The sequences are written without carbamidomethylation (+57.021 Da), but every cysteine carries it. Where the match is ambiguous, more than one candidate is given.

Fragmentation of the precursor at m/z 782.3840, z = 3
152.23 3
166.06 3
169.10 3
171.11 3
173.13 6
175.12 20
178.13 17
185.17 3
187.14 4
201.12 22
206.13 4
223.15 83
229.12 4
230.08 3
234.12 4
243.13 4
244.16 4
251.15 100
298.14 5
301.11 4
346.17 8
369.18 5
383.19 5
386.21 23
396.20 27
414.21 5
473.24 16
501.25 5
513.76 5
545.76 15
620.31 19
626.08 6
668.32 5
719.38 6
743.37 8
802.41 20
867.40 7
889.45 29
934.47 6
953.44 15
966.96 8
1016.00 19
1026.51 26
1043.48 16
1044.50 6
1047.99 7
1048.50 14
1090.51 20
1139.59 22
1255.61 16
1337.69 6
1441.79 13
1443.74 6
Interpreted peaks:
y1 +R: 175.12
y3 +PN: 386.21
y4 +S: 473.24
y5 +F: 620.31
y6 +V: 719.38
y8 +SM[Oxidation]: 953.44
y9 +H: 1090.51
y9++: 545.76
y18++: 1047.99
b2 +HL: 251.15
b3 +Y: 414.21
b6 +SLE: 743.37
b9 +AND: 1043.48
y3-NH3: 369.18
y8-CH4SO: 889.45
y9-CH4SO: 1026.51
y9-CH4SO++: 513.76
y10-CH4SO: 1139.59
y18-CH4SO++: 1016.00
b3-H2O: 396.20
a2: 223.15
int(SL-CO): 173.13
int(SL): 201.12
int(ND): 230.08
int(LE): 243.13
int(AND): 301.11
y18++ isotope: 1048.50
Matches:
1. HLYSLEANDVIHSM[Oxidation]VFSPNR	confident, 99%
Calculated monoisotopic mass: 2344.1270 Da; Bond coverage: 11 of 19; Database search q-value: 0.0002; Precursor neutral mass: 2344.130 Da

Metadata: Conditions of this sample: organism: marine phytoplankton community (marine metagenome); material: seawater particulate biomass on GFF filter; setting: coastal Antarctic surface ocean, shipboard incubation. Digest: trypsin. These spectra were measured on Orbitrap Fusion.